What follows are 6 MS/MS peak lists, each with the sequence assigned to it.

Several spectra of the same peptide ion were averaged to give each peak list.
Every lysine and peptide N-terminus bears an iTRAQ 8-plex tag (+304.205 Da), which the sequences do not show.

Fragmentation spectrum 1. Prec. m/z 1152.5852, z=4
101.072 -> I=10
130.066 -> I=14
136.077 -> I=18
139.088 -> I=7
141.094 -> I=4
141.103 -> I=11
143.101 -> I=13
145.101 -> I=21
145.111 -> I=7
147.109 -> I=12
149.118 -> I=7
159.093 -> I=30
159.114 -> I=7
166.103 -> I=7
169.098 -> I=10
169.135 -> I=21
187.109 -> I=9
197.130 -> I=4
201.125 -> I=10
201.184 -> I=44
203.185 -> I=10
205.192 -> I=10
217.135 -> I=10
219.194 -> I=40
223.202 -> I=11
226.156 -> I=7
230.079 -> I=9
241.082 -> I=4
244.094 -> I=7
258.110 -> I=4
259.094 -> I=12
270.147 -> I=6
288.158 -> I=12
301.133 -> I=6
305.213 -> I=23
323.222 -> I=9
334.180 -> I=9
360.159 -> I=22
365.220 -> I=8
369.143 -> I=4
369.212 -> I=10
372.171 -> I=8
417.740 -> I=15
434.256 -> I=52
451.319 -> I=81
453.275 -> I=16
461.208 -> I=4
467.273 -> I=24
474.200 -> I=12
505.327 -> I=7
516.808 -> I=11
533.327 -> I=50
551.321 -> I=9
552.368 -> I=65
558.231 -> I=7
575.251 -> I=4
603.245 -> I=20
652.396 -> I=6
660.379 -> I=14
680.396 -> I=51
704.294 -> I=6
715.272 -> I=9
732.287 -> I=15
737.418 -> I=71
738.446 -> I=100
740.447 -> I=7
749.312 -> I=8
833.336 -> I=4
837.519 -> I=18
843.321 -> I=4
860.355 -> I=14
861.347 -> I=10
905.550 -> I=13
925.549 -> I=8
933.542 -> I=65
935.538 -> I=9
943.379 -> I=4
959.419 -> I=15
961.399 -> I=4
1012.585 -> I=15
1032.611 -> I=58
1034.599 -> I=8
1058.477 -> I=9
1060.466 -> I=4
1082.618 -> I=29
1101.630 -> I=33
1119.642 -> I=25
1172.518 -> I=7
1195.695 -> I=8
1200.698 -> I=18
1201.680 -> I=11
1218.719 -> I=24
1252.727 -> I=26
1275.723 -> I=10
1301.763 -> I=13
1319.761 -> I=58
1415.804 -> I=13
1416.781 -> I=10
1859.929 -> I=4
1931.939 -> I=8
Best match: EVFGPVVSVTPFDNEEQVVNWANDSQYGLASSVWTK, confident, 99%
Peak identities: 451.319 y1+ +K, 552.368 y2+ +T, 738.446 y3+ +W, 837.519 y4+ +V, 1082.618 y7+ +ASS, 1195.695 y8+ +L, 1252.727 y9+ +G, 1415.804 y10+ +Y, 1859.929 y14+, 434.256 b1+ +E, 533.327 b2+ +V, 680.396 b3+ +F, 737.418 b4+ +G, 933.542 b6+ +PV, 1032.611 b7+ +V, 1119.642 b8+ +S, 1218.719 b9+ +V, 1319.761 b10+ +T, 1101.630 b8-H2O+, 1200.698 b9-H2O+, 1301.763 b10-H2O+, 505.327 a2+, 652.396 a3+, 905.550 a6+, 159.114 int VS-CO, 169.098 int VS-H2O, 169.135 int PV-CO, 187.109 int VS, 197.130 int PV, 201.125 int VT, 230.079 int DN, 241.082 int EE-H2O, 244.094 int NE, 258.110 int EQ, 259.094 int EE, 270.147 int SVT-H2O, 288.158 int SVT, 301.133 int NW, 334.180 int YGL, 360.159 int PFD, 372.171 int NWA, 461.208 int TPFD, 474.200 int PFDN, 603.245 int PFDNE, 732.287 int PFDNEE, 101.072 imm. Q, 136.077 imm. Y, 159.093 imm. W, 305.213 cleaved tag

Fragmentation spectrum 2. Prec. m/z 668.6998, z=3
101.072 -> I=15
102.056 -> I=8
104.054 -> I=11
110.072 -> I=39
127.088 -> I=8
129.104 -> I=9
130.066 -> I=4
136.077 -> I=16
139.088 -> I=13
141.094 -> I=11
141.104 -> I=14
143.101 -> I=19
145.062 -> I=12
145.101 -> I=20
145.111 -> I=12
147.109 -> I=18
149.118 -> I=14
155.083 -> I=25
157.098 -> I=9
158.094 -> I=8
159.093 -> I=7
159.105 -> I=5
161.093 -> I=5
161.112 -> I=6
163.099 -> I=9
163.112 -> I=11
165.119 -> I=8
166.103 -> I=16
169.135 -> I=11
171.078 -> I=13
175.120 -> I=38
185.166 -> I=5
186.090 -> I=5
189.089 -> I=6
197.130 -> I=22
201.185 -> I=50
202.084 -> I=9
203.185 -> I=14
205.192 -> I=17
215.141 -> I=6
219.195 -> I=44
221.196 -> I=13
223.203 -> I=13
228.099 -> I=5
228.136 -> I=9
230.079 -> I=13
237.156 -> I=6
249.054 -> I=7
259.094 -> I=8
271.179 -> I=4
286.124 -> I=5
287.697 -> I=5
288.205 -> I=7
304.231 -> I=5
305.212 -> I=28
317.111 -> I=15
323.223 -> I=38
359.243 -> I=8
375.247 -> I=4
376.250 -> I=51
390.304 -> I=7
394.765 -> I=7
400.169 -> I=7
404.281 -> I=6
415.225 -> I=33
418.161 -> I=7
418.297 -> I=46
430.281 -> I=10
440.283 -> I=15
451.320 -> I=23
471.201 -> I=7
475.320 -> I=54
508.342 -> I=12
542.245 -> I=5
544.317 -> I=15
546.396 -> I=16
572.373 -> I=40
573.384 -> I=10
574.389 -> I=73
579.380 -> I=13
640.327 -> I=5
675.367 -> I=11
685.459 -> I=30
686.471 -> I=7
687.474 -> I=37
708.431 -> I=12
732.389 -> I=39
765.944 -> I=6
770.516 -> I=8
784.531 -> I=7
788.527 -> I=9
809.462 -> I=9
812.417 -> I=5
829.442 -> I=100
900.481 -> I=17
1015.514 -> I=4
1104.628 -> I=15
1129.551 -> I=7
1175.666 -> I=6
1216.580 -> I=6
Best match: IGVLTSGGDAPGMNAAIR, confident, 99%
Peak identities: 175.120 y1+ +R, 288.205 y2+ +I, 359.243 y3+ +A, 430.281 y4+ +A, 675.367 y6+ +MN, 732.389 y7+ +G, 829.442 y8+ +P, 415.225 y8++, 900.481 y9+ +A, 1015.514 y10+ +D, 1129.551 y12+ +GG, 1216.580 y13+ +S, 418.297 b1+ +I, 475.320 b2+ +G, 574.389 b3+ +V, 687.474 b4+ +L, 788.527 b5+ +T, 1104.628 b9+, 1175.666 b10+ +A, 158.094 y1-NH3+, 271.179 y2-NH3+, 812.417 y8-NH3+, 770.516 b5-H2O+, 390.304 a1+, 546.396 a3+, 202.084 int SGG, 230.079 int GGD, 286.124 int PGM, 317.111 int SGGD, 400.169 int PGMN, 471.201 int PGMNA, 542.245 int PGMNAA, 104.054 imm. M, 305.212 cleaved tag

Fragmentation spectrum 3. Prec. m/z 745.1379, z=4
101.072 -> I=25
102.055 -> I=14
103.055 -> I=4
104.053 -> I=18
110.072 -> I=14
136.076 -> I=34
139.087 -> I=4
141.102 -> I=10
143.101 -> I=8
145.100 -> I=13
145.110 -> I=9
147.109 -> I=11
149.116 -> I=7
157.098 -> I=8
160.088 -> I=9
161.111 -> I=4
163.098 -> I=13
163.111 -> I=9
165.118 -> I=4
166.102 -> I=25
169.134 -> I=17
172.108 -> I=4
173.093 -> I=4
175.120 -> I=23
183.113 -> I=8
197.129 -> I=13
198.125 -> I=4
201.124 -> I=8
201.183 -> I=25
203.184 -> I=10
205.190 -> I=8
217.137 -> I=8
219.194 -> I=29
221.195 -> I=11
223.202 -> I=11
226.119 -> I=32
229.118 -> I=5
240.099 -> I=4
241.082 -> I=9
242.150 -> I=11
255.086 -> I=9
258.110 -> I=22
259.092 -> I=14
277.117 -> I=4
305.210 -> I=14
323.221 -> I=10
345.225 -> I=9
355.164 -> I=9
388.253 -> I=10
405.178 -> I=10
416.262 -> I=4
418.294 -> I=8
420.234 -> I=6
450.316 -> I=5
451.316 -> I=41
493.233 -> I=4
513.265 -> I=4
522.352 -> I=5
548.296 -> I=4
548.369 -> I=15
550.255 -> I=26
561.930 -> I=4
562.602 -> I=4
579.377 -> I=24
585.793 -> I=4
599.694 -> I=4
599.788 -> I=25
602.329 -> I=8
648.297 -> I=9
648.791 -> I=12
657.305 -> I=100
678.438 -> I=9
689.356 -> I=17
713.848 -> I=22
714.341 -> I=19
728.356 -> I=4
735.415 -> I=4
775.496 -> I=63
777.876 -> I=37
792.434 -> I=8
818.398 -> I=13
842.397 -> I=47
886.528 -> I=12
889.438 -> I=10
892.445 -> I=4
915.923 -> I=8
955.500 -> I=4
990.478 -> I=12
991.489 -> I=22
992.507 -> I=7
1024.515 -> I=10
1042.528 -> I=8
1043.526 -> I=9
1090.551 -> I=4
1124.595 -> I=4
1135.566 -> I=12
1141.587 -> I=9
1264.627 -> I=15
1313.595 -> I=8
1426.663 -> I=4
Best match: GGEHADNNVDIQEFMIQPVGAK, confident, 99%
Peak identities: 451.316 y1+ +K, 522.352 y2+ +A, 579.377 y3+ +G, 678.438 y4+ +V, 775.496 y5+ +P, 388.253 y5++, 548.296 b3+ +GGE, 493.233 b7++, 550.255 b8++ +N, 599.788 b9++ +V, 1313.595 b10+ +D, 657.305 b10++, 1426.663 b11+ +I, 713.848 b11++, 777.876 b12++ +Q, 842.397 b13++ +E, 915.923 b14++ +F, 886.528 y6-NH3+, 648.297 b10-H2O++, 648.791 b10-NH3++, 405.178 int QEF, 101.072 imm. Q, 102.055 imm. E, 104.053 imm. M, 110.072 imm. H, 305.210 cleaved tag, 714.341 b11++ M+1

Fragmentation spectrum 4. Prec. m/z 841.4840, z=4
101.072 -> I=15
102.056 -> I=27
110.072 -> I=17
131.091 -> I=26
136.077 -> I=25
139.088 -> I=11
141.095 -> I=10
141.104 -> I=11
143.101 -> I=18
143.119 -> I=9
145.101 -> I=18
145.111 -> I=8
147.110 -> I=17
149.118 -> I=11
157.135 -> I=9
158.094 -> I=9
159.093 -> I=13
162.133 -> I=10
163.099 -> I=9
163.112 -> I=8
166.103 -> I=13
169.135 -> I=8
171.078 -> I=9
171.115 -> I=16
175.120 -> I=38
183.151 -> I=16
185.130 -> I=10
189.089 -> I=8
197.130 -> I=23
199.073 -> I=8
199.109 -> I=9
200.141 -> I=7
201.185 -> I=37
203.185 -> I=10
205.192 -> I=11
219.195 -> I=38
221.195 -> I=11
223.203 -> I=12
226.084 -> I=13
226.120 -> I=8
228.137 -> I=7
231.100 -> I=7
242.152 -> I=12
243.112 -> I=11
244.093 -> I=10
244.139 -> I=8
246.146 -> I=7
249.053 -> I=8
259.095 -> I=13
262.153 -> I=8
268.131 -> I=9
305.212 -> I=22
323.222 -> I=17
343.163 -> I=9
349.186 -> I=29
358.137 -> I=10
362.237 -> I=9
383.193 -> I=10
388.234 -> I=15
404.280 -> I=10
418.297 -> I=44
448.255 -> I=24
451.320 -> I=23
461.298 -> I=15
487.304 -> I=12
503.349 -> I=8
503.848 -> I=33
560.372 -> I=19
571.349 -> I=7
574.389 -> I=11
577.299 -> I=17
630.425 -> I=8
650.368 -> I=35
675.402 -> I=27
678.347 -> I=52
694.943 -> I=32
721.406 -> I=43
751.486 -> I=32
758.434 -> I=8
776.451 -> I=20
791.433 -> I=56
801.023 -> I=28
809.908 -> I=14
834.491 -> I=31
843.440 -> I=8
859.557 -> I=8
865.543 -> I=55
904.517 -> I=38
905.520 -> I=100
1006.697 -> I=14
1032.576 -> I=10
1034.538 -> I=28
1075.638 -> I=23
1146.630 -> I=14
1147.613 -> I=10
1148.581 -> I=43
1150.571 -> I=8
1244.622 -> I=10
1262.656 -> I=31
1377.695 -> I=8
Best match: GVLKPGVELVEPTSGN[+0.9840]TGIALAYVAAAR, confident, 99%
Peak identities: 175.120 y1+ +R, 388.234 y4+ +AAA, 487.304 y5+ +V, 650.368 y6+ +Y, 721.406 y7+ +A, 834.491 y8+ +L, 905.520 y9+ +A, 1075.638 y11+ +GI, 362.237 b1+ +G, 574.389 b3+ +VL, 1006.697 b4+ +K, 503.848 b4++, 630.425 b7++ +PGV, 694.943 b8++ +E, 751.486 b9++ +L, 801.023 b10++ +V, 865.543 b11++ +E, 158.094 y1-NH3+, 242.152 int GIA, 343.163 int PTSG, 383.193 int PGVE, 102.056 imm. E, 136.077 imm. Y, 305.212 cleaved tag

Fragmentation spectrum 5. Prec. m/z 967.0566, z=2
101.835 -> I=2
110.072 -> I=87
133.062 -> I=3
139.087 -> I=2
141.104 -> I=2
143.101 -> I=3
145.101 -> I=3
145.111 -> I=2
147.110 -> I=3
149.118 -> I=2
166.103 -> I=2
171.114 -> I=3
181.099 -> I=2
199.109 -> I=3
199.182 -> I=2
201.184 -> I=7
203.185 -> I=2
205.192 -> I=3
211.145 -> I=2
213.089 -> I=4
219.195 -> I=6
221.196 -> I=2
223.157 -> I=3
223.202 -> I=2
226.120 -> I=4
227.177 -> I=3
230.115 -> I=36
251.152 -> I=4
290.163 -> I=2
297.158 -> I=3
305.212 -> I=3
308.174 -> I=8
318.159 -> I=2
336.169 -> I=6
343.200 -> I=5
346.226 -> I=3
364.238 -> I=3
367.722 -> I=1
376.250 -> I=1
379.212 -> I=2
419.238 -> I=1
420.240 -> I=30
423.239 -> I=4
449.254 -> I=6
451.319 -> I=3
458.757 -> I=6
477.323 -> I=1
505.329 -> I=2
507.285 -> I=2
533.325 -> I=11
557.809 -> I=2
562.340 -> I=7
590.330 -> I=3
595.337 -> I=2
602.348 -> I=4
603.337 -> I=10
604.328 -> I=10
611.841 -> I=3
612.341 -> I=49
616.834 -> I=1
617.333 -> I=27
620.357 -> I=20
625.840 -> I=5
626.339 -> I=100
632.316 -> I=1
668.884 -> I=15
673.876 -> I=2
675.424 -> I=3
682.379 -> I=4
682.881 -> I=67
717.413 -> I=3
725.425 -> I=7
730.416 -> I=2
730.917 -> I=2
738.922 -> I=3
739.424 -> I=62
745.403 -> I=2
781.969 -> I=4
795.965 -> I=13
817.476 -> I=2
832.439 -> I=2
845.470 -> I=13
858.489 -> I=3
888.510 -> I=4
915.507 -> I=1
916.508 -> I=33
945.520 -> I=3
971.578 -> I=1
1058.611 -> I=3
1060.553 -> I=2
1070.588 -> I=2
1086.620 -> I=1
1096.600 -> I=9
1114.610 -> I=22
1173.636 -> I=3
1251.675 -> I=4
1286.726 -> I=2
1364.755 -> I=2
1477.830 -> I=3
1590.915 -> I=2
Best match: DISPQAPTHILIIPN, confident, 99%
Peak identities: 133.062 y1+ +N, 230.115 y2+ +P, 343.200 y3+ +I, 420.240 b1+ +D, 533.325 b2+ +I, 620.357 b3+ +S, 717.413 b4+ +P, 845.470 b5+ +Q, 916.508 b6+ +A, 1114.610 b8+ +PT, 1251.675 b9+ +H, 626.339 b9++, 1364.755 b10+ +I, 682.881 b10++, 1477.830 b11+ +L, 739.424 b11++, 1590.915 b12+ +I, 795.965 b12++, 213.089 y2-NH3+, 602.348 b3-H2O+, 1096.600 b8-H2O+, 617.333 b9-H2O++, 673.876 b10-H2O++, 730.416 b11-H2O++, 730.917 b11-NH3++, 505.329 a2+, 817.476 a5+, 888.510 a6+, 1086.620 a8+, 171.114 int PT-CO, 181.099 int PT-H2O, 199.109 int PT, 199.182 int IL-CO, 211.145 int IP, 223.157 int HI-CO, 226.120 int PQ, 227.177 int IL, 251.152 int HI, 297.158 int PQA, 318.159 int PTH-H2O, 336.169 int PTH, 364.238 int HIL, 449.254 int PTHI, 477.323 int HILI, 562.340 int PTHIL, 632.316 int PQAPTH, 675.424 int PTHILI, 110.072 imm. H, 305.212 cleaved tag

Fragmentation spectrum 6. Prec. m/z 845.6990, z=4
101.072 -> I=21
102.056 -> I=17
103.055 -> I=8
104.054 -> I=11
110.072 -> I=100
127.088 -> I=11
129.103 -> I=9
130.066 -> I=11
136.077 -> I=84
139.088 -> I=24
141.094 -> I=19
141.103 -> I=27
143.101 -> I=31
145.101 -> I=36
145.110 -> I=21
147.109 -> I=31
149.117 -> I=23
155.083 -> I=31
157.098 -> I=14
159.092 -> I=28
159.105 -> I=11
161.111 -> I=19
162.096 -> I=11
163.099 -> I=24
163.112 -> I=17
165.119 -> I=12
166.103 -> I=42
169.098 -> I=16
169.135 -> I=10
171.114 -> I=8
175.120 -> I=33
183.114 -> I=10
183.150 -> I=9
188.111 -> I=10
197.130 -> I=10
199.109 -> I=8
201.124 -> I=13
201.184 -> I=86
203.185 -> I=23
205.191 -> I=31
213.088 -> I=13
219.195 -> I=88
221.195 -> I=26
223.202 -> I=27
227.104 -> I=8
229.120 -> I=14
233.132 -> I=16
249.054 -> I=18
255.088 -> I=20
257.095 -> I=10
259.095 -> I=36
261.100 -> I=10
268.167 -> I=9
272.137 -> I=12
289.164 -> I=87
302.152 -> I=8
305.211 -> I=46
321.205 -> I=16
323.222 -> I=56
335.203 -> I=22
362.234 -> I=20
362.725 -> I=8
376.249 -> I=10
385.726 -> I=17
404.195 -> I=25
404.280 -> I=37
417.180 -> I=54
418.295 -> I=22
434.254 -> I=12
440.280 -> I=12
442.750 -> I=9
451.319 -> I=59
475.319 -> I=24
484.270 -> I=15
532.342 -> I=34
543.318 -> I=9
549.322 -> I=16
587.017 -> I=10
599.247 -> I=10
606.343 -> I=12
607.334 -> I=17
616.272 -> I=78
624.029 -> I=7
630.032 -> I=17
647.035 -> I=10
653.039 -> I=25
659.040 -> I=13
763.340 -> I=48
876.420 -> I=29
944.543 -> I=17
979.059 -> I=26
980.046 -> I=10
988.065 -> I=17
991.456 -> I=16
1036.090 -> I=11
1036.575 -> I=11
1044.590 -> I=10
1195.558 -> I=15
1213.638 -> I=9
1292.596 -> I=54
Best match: GLGHTGGTLDKLESIPGFDIFPDDNR, confident, 99%
Peak identities: 175.120 y1+ +R, 289.164 y2+ +N, 404.195 y3+ +D, 616.272 y5+ +PD, 763.340 y6+ +F, 876.420 y7+ +I, 991.456 y8+ +D, 1195.558 y10+ +GF, 1292.596 y11+ +P, 362.234 b1+ +G, 475.319 b2+ +L, 532.342 b3+ +G, 335.203 b4++ +H, 385.726 b5++ +T, 442.750 b7++ +GG, 1213.638 b10+ +TLD, 607.334 b10++, 549.322 b11+++ +K, 587.017 b12+++ +L, 944.543 b13++ +E, 630.032 b13+++, 988.065 b14++ +S, 659.040 b14+++, 1044.590 b15++ +I, 272.137 y2-NH3+, 599.247 y5-NH3+, 484.270 b8-H2O++, 979.059 b14-H2O++, 1036.090 b15-NH3++, 268.167 int IPG, 302.152 int PGF, 417.180 int PGFD, 102.056 imm. E, 110.072 imm. H, 305.211 cleaved tag, 1036.575 b15-NH3++ M+1

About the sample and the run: Organism of origin: Escherichia coli. Fragmentation used: HCD.